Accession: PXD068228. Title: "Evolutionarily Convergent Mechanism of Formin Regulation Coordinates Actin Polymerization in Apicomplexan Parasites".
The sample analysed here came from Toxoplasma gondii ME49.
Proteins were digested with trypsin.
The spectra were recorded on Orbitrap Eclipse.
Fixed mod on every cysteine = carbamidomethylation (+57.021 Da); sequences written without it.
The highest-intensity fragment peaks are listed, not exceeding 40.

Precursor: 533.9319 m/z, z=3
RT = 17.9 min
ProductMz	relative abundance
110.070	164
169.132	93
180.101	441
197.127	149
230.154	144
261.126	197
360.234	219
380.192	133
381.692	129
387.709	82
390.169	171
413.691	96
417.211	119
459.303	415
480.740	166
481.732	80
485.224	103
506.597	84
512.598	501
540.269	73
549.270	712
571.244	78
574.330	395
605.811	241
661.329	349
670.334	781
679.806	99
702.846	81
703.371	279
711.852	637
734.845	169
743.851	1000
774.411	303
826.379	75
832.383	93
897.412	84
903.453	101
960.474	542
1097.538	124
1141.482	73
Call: LM(+15.99)ELHGEAEDVGRK (0.99)
Mods: oxidation on M2; Formula: C66H110N20O24S; Error: +1.0 ppm; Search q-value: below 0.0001; From protein: Small ribosomal subunit protein eS1 (RPS3A, A0A125YZM9); Position in protein: 228-241; Taxon: Toxoplasma gondii; Measured neutral mass: 1598.774 Da
Fragment annotation: {"110.07": "H immonium", "197.13": "b2-CH4SO", "230.15": "y4²⁺", "261.13": "b2", "360.23": "y3", "380.19": "int ELH", "387.71": "y7²⁺", "390.17": "b3", "413.69": "b7²⁺", "459.30": "y4", "480.74": "y9²⁺", "512.60": "prec-CH4SO³⁺", "540.27": "y10-H2O²⁺", "549.27": "y10²⁺", "571.24": "b10²⁺", "574.33": "y5", "605.81": "y11²⁺", "661.33": "y12-H2O²⁺", "670.33": "y12²⁺", "703.37": "y6", "711.85": "y13-CH4SO²⁺", "734.85": "y13-H2O²⁺", "743.85": "y13²⁺", "774.41": "y7", "826.38": "b7", "897.41": "b8", "903.45": "y8", "960.47": "y9", "1097.54": "y10", "1141.48": "b10"}